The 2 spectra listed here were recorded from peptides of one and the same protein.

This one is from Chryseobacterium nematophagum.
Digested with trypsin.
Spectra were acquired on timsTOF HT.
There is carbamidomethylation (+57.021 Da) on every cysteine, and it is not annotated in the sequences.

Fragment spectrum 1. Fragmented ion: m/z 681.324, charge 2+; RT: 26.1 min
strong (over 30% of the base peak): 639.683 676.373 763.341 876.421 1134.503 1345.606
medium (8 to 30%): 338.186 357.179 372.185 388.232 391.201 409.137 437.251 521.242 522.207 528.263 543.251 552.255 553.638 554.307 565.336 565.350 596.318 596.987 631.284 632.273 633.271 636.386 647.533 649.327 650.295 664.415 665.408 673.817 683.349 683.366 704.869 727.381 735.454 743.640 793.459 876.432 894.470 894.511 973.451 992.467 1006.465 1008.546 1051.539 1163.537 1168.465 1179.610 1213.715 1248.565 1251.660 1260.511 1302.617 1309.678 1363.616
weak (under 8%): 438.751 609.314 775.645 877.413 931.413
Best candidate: LNEEINQMQDK (confidence 99%)
Marked peaks: 763.34 [y6]; 1134.50 [y9]; 876.42 [y7]; 631.28 [y5-H2O]; 357.18 [b3]; 521.24 [y4]; 1248.57 [y10]; 632.27 [y5-NH3]; 372.19 [y3-H2O]

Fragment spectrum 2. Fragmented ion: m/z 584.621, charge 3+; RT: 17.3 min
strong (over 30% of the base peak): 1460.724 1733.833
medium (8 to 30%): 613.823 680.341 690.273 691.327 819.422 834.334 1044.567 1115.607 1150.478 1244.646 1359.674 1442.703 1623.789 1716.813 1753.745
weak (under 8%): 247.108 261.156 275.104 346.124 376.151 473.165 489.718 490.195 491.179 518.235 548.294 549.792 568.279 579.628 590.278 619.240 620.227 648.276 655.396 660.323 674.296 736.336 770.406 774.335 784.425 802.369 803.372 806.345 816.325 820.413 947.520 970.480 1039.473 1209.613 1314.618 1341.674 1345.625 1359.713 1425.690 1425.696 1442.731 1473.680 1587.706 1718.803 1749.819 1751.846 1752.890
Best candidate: QYTDEAPKKTAEENK (confidence 99%)
Marked peaks: 1460.72 [y13]; 1359.67 [y12]; 1044.57 [y9]; 1115.61 [y10]; 1244.65 [y11]; 691.33 [y6]; 680.34 [y12++]; 1442.70 [y13-H2O]; 1623.79 [y14]; 690.27 [b6-H2O]; 819.42 [y7]; 613.82 [y11-H2O++]; 590.28 [y5]; 1473.68 [b13-H2O]; 490.20 [b4-H2O]; 619.24 [b5-H2O]; 1751.85 [parent]; 1345.63 [b12-NH3]; 346.12 [int(TDE)]; 491.18 [b4-NH3]; 947.52 [y8]; 549.79 [y10-NH3++]; 1341.67 [y12-H2O]; 275.10 [b2-NH3]; 803.37 [b14++]; 261.16 [y2]; 376.15 [b3-NH3]; 674.30 [y6-NH3]

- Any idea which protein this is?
  OmpH family outer membrane protein (D1631_04805, A0A3M7LE65).

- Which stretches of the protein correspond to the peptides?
  QYTDEAPKKTAEENK (71-85), LNEEINQMQDK (94-104).

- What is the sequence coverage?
  covered=26; length=166 residues; coverage=16%